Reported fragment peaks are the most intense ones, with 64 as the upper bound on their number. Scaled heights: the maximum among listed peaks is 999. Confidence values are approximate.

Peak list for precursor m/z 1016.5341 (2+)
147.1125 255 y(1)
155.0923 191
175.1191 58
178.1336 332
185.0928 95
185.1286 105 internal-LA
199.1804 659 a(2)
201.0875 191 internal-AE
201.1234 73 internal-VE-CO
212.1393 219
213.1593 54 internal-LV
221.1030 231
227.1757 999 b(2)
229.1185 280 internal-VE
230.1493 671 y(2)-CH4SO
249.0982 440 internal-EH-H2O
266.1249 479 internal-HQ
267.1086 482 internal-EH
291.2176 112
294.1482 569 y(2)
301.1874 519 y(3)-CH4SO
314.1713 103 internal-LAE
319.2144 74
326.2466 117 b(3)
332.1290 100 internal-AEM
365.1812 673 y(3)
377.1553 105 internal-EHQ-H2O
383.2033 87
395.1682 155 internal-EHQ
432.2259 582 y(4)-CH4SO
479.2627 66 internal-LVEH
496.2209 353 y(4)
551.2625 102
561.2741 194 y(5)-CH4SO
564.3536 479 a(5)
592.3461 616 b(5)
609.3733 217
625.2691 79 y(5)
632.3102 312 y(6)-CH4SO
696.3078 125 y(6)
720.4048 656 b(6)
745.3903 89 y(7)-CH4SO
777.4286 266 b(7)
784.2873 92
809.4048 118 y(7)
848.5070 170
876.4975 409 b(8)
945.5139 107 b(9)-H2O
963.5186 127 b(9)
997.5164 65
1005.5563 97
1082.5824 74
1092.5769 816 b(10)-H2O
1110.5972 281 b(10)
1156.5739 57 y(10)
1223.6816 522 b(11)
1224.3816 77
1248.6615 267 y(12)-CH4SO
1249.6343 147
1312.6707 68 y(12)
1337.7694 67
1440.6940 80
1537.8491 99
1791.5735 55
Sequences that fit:
1. LLVEHQGVSFLLAEMAM(+15.99)K	0.98
Modifications: oxidation on M17; Elemental formula: C91H150N22O26S2; Mass error: +0.2 ppm; Cleavages seen: 15 of 17

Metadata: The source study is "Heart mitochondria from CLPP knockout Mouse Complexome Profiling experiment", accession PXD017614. Source species: Mus musculus. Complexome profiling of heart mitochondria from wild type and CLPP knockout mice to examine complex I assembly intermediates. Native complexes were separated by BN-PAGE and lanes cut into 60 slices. Recorded for this sample: material: heart mitochondria; extract: digitonin, BN-PAGE gel slices. The proteins underwent trypsin digestion. For these measurements the instrument was Q Exactive. Fragment m/z values are singly charged equivalents where a charge could be assigned, and as recorded otherwise.